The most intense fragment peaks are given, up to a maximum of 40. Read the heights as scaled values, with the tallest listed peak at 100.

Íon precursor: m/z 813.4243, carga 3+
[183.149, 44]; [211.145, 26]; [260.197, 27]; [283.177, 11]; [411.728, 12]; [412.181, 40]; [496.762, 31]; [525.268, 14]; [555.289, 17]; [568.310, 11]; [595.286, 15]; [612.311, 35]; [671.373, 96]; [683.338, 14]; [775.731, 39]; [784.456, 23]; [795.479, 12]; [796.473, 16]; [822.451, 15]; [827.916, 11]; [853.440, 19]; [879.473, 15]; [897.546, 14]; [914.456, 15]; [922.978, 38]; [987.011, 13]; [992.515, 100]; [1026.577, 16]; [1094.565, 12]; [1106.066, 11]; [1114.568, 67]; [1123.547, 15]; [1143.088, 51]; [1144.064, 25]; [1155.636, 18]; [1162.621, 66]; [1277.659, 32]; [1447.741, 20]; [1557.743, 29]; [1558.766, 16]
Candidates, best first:
* LPPTTTC(cam)QQQKEELLPAQDIK (0.90)
Mods: carbamidomethylation on C7; Monoisotopic mass: 2437.2523 Da; Intensity explained: 42%; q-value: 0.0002; From protein: Complement factor B (CFB, P00751); Taxon: Homo sapiens; Measured neutral mass: 2437.251 Da
Ions assigned: 260.197 = y2 | 671.373 = y6 | 784.456 = y7 | 897.546 = y8 | 1026.577 = y9 | 1155.636 = y10 | 914.456 = y15++ | 1114.568 = y19++ | 775.731 = y20+++ | 211.145 = b2 | 827.916 = b14++ | 1106.066 = y19-NH3++ | 183.149 = a2 | 412.181 = int PAQD | 525.268 = int PAQDI

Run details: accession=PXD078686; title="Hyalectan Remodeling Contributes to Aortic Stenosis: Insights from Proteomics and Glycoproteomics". Sample organism: Homo sapiens. The sample: material: aortic valve leaflet; extract: 4 M guanidine hydrochloride extract (core matrisome), deglycosylated. Protease for the digest: trypsin. Spectra were recorded on Q Exactive HF using HCD fragmentation.